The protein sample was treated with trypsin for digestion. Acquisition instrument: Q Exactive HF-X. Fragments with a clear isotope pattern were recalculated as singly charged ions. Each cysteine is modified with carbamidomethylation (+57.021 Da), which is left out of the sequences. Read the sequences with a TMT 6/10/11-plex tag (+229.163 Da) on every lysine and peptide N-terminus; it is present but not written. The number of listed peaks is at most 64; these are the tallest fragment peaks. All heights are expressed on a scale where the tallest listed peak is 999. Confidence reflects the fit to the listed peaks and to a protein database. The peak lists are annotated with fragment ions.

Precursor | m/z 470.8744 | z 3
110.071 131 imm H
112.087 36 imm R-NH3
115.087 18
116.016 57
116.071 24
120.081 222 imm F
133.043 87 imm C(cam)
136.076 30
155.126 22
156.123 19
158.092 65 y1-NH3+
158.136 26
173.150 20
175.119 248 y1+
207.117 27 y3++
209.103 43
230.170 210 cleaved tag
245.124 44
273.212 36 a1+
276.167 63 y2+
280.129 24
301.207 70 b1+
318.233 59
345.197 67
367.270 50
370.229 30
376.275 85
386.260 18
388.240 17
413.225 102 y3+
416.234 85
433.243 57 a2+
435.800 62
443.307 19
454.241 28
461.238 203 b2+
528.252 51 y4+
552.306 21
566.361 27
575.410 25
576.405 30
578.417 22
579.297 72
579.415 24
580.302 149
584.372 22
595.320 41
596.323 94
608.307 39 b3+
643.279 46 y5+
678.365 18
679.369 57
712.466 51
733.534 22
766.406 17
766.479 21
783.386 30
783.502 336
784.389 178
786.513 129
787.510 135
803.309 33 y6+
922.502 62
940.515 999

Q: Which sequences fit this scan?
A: ACFCDDHTR
Conf.: 99%

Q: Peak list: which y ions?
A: y1, y2, y3, y4, y5 and y6.